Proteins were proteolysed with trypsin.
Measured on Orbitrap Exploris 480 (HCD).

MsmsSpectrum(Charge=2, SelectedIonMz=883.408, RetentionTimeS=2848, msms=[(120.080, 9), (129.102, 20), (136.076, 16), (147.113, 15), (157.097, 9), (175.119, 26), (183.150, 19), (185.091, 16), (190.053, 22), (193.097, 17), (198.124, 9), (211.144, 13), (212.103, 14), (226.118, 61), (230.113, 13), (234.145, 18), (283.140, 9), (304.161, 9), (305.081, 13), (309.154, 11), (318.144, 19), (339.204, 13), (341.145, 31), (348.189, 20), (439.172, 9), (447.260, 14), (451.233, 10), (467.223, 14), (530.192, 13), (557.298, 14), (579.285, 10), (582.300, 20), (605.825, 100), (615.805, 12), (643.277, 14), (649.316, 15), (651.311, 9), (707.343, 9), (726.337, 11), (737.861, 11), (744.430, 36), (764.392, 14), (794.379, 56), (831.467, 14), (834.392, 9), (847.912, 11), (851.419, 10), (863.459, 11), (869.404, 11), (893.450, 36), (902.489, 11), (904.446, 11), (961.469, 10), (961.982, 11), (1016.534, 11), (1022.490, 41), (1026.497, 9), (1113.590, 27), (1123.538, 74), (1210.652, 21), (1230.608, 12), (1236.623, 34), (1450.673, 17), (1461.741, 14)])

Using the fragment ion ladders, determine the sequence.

The precursor has m/z 883.408 and charge 2+, which gives a neutral mass of 1764.801 Da.

y ions: C-terminus first, starting mass water plus a proton (19.018):
y1 175.119: +156.101 = R
y2 304.161: +129.042 = E
y3 451.233: +147.072 = F
y4 579.285: +128.052 = Q
y5 707.343: +128.058 = Q
y6 794.379: +87.036 = S
y7 893.450: +99.071 = V
y8 1022.490: +129.040 = E
y9 1123.538: +101.048 = T
y10 1236.623: +113.085 = L/I
y12 1461.741: +225.118 = a gap (could be P + Q, in either order)
From the last y ion to the intact peptide (MH+): 304.07 = a stretch that the mass alone does not identify

Series: b; read from: N-terminus; start: a proton (1.007):
b1 190.053: +189.046 = M(+15.99) with the terminal +42.01
b2 305.081: +115.028 = D
b4 530.192: +225.111 = a gap (could be P + Q, in either order)
b5 643.277: +113.085 = L/I

That gives [Acetyl]-M[Oxidation]D{225.111}LTEVSQQFER; these steps do not settle the rest. Each L may be isoleucine.

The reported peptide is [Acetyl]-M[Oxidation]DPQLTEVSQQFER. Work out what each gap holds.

225.111: PQ, 225.111 by calculation
The peptide's calculated mass is 1764.799 Da.

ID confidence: 99%
Fragment annotation: 120.080 = Imm-F; 175.119 = y1; 190.053 = b1; 304.161 = y2; 305.081 = b2; 339.204 = internal PQL; 341.145 = internal DPQ; 451.233 = y3; 530.192 = b4; 579.285 = y4; 643.277 = b5; 707.343 = y5; 794.379 = y6; 893.450 = y7; 1022.490 = y8; 1123.538 = y9; 1236.623 = y10; 1461.741 = y12
Apparently also in the isolation window: GYPIWHDPNRVDPFLNENASPPNASPSIVNSK, 4+, precursor 883.94. Ions: 147.113 = y1; 234.145 = y2; 318.144 = b3; 348.189 = y3; 744.430 = y7; 902.489 = y9; 1016.534 = y10; 1113.590 = y11